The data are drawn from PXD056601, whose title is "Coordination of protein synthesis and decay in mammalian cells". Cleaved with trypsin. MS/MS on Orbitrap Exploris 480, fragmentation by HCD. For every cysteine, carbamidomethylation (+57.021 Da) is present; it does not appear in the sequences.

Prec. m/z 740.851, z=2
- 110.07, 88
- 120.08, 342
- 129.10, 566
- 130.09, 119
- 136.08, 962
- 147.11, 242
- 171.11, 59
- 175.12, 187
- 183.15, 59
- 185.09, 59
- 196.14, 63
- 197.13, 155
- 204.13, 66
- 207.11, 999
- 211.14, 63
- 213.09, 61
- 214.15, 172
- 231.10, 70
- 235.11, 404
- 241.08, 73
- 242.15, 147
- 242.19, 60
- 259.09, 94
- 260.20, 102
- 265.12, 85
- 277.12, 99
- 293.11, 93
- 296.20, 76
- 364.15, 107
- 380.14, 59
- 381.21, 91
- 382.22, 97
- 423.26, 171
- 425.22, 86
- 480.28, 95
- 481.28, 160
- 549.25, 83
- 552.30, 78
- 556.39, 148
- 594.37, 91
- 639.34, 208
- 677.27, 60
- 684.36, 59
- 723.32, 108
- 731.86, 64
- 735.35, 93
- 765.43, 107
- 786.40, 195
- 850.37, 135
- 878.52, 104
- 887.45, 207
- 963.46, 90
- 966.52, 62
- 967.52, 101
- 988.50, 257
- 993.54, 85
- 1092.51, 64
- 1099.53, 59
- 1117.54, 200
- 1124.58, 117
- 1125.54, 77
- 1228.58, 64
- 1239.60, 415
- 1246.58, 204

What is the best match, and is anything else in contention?
AYEETTFSEYLK
Certainty: 0.90

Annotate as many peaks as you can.
120.08 is immonium F | 129.10 is y1-18 | 130.09 is y1-17 | 136.08 is immonium Y | 147.11 is y1 | 207.11 is a2 | 213.09 is int(ET-18) | 231.10 is int(ET) | 235.11 is b2 | 241.08 is int(EE-18) | 242.19 is y2-18 | 259.09 is int(EE) | 260.20 is y2 | 265.12 is int(YE-28) | 293.11 is int(YE) | 364.15 is b3 | 380.14 is int(SEY) | 423.26 is y3 | 552.30 is y4 | 639.34 is y5 | 677.27 is b6-18 | 786.40 is y6 | 887.45 is y7 | 988.50 is y8 | 1099.53 is y9-18 | 1117.54 is y9 | 1228.58 is y10-18 | 1246.58 is y10

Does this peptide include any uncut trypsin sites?
Zero.

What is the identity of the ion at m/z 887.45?
The ion y7 accounts for m/z 887.45: the last 7 residues (TFSEYLK), charge 1+.

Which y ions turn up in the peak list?
y1, y2, y3, y4, y5, y6, y7, y8, y9 and y10.